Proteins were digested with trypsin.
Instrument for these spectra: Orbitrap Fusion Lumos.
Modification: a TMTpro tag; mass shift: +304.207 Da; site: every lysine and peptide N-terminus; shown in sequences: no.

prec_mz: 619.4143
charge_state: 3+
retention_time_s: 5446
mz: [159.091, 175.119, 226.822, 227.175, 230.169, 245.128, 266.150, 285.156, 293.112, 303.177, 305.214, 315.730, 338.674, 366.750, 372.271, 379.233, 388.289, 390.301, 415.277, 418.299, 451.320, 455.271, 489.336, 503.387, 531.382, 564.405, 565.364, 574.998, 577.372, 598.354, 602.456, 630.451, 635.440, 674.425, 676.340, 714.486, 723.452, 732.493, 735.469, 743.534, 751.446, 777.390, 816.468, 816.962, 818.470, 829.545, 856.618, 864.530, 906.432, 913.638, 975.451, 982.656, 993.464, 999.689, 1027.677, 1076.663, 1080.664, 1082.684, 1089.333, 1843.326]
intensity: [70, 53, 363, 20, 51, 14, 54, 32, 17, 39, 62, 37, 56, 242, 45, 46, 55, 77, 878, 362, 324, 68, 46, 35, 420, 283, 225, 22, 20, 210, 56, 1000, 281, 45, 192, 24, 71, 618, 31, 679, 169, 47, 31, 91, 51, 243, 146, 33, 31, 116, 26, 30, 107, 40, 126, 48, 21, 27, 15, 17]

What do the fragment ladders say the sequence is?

Neutral mass 1855.221 Da (precursor m/z 619.4143, 3+).

Reading from the C-terminal end, the y series starts at water plus a proton (19.018):
y1 451.320: +432.302 = K(+304.21)
y2 564.405: +113.085 = L/I
y3 635.440: +71.035 = A
y4 732.493: +97.053 = P
y5 829.545: +97.052 = P
Taking the last y ion from MH+ leaves 1026.68 = a gap (residues unknown)

b series, read from the N-terminus, beginning at a proton (1.007):
b1 418.299: +417.292 = L/I with the terminal +304.21
b2 531.382: +113.083 = L/I
b3 630.451: +99.069 = V
b4 743.534: +113.083 = L/I
b5 856.618: +113.084 = L/I
b6 913.638: +57.020 = G
b7 1027.677: +114.039 = N

LLVILGNPPALK is the matched peptide, and its calculated mass is 1855.216 Da. Note that the steps do not separate L from I.

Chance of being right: 99%
Fragment ions:
internal-IL	227.175
internal-PPA	266.150
internal-LGN	285.156
tag ion	305.214
y4^2	366.750
internal-PPAL	379.233
a1	390.301
y5^2	415.277
b1	418.299
y1	451.320
a2	503.387
b2	531.382
y2	564.405
a3	602.456
b3	630.451
y3	635.440
y4-18	714.486
y4	732.493
b4	743.534
y5	829.545
b5	856.618
b6	913.638
a7	999.689
b7	1027.677